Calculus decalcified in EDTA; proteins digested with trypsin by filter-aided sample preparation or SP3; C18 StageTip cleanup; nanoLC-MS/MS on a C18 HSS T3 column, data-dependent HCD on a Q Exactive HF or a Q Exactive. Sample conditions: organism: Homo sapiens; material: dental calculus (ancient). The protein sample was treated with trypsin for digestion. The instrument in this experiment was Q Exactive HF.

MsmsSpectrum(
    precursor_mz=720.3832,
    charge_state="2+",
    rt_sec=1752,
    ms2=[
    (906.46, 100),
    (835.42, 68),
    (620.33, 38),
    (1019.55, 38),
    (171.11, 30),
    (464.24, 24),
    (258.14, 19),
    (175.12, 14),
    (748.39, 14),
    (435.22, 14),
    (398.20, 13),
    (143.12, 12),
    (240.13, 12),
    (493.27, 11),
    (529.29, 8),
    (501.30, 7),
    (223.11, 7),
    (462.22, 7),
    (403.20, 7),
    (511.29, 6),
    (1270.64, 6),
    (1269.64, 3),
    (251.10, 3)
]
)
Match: VASYLASQGVSTTR
P(correct): 0.99
Alternative assignments: none found
Modified residues: none | Molecular formula: C61H102N18O22 | Monoisotopic mass: 1438.7416 Da | Intensity explained: 87% | Observed mass: 1438.752 Da | Termini: one end was not made by the enzyme | Order not fixed by the main ion series: V1-A2, G9-V10, S11-T13
Labelled peaks:
a2	143.12
b2	171.11
y1	175.12
internal SY-28	223.11
b3-18	240.13
internal SY	251.10
b3	258.14
b4-18	403.20
internal ASYL	435.22
y4	464.24
y6	620.33
y7	748.39
y8	835.42
y9	906.46
y10	1019.55
y12	1269.64